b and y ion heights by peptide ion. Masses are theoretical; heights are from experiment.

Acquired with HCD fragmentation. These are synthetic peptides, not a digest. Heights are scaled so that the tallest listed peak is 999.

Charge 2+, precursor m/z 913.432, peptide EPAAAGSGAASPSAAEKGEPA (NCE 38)
-----
(187.108, 999) = y2
(227.103, 145) = b2
(298.140, 236) = b3
(369.177, 254) = b4
(440.214, 127) = b5
(497.235, 127) = b6
(501.267, 400) = y5
(630.309, 127) = y6
(701.346, 73) = y7
(712.326, 54) = b9
(729.347, 18) = y17++
(772.384, 54) = y8
(783.363, 36) = b10
(859.416, 18) = y9
(870.395, 54) = b11
(956.468, 182) = y10
(1043.500, 54) = y11
(1114.537, 36) = y12
(1125.517, 18) = b14
(1242.596, 36) = y14
(1329.628, 18) = y15
(1386.650, 36) = y16
(1457.687, 36) = y17
-----

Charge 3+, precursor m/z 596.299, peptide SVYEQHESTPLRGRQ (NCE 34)
-----
(147.076, 888) = y1
(187.108, 539) = b2
(350.171, 79) = b3
(360.199, 79) = y3
(457.762, 285) = y8++
(479.214, 48) = b4
(522.283, 476) = y9++
(590.813, 936) = y10++
(654.842, 634) = y11++
(719.363, 793) = y12++
(744.331, 95) = b6
(800.895, 999) = y13++
-----

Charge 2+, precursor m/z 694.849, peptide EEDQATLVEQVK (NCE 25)
-----
(147.113, 140) = y1
(246.181, 80) = y2
(259.092, 150) = b2
(374.119, 50) = b3
(374.240, 110) = y3
(502.178, 50) = b4
(503.282, 460) = y4
(508.293, 30) = y9++
(565.806, 20) = y10++
(573.215, 110) = b5
(602.351, 549) = y5
(674.263, 50) = b6
(715.435, 480) = y6
(787.347, 40) = b7
(816.483, 999) = y7
(886.415, 50) = b8
(887.520, 659) = y8
(1015.458, 20) = b9
(1015.578, 120) = y9
(1130.605, 280) = y10
(1143.516, 10) = b10
(1242.585, 30) = b11
-----

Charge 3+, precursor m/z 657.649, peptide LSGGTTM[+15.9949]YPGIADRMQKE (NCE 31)
-----
(148.060, 290) = y1
(201.123, 629) = b2
(258.145, 30) = b3
(268.131, 20) = y4++
(276.155, 330) = y2
(315.166, 60) = b4
(346.181, 60) = y5++
(404.214, 30) = y3
(416.214, 30) = b5
(439.213, 40) = y7++
(495.755, 30) = y8++
(517.262, 20) = b6
(524.266, 40) = y9++
(535.254, 50) = y4
(572.793, 759) = y10++
(654.324, 420) = y11++
(664.297, 40) = b7
(691.356, 180) = y5
(727.842, 300) = y12++
(778.366, 370) = y13++
(806.383, 140) = y6
(827.360, 40) = b8
(828.890, 100) = y14++
(857.400, 140) = y15++
(877.420, 460) = y7
(885.911, 619) = y16++
(912.443, 40) = b17++
(929.427, 659) = y17++
(981.435, 30) = b10
(990.504, 40) = y8
(1047.525, 160) = y9
(1144.578, 999) = y10
(1307.641, 180) = y11
(1454.677, 40) = y12
-----